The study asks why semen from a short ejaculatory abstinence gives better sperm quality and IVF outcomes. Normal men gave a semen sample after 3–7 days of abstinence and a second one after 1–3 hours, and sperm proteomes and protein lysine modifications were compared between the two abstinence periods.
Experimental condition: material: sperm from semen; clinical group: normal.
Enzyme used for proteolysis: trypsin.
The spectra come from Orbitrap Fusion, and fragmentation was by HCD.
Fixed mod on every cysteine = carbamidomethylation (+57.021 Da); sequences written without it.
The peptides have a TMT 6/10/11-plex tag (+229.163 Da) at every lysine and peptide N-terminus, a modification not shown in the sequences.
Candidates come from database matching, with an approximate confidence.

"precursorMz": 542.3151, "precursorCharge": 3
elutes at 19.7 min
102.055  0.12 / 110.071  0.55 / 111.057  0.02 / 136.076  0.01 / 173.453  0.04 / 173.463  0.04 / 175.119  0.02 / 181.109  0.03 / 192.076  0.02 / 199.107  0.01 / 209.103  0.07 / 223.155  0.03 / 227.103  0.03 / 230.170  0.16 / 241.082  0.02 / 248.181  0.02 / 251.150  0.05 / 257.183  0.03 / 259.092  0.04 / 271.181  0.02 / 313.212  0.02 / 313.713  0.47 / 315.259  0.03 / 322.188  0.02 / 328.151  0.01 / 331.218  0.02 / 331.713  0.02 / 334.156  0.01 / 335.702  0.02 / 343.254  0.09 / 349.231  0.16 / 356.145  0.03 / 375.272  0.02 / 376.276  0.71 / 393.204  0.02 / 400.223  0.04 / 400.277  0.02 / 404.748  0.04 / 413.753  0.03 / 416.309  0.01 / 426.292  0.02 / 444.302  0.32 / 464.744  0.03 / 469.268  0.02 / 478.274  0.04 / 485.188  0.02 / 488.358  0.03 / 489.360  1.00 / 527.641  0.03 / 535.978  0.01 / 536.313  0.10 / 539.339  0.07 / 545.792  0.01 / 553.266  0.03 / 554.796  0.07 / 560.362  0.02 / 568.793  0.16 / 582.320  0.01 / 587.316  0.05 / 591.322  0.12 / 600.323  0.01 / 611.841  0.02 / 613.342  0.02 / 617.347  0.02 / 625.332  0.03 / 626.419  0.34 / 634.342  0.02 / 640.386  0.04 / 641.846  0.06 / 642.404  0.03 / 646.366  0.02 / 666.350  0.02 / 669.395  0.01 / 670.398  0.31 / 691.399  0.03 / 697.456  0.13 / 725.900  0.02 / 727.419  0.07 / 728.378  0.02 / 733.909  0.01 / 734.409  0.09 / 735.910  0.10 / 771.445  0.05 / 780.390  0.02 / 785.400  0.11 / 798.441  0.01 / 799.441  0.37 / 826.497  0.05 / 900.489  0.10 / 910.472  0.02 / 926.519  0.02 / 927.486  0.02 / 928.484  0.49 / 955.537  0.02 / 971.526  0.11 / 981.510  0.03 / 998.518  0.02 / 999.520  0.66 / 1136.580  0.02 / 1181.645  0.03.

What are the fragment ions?
489.360 y2+, 376.276 y1+, 999.520 b7+, 110.071 imm(H), 928.484 b6+, 313.713 y3++, 799.441 b5+, 626.419 y3+, 444.302 b2+, 670.398 b4+, 230.170 intact tag, 349.231 y4++, 568.793 b8++, 697.456 y4+, 591.322 y8++, 102.055 imm(E), 971.526 a7+, 536.313 precursor-H2O+++, 900.489 a6+, 343.254 b1+, 209.103 internal AH, 641.846 y9++, 251.150 internal HL, 771.445 a5+, 826.497 y5+, 259.092 internal EE, 404.748 y5-H2O++, 478.274 y6++, 981.510 b7-H2O+, 642.404 a4+, 1181.645 y8+, 181.109 internal AH-CO, 227.103 internal PE, 413.753 y5++, 223.155 internal HL-CO, 625.332 b9++, 315.259 a1+, 356.145 internal PEE, 910.472 b6-H2O+, 955.537 y6+, 322.188 internal AHL, 485.188 internal PEEE, 241.082 internal EE-H2O, 469.268 y6-H2O++, 426.292 b2-H2O+, 1136.580 b8+, 582.320 y8-H2O++, 199.107 internal TP, 416.309 a2+, 328.151 internal TPE

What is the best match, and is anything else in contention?
LTPEEEAHLK - confident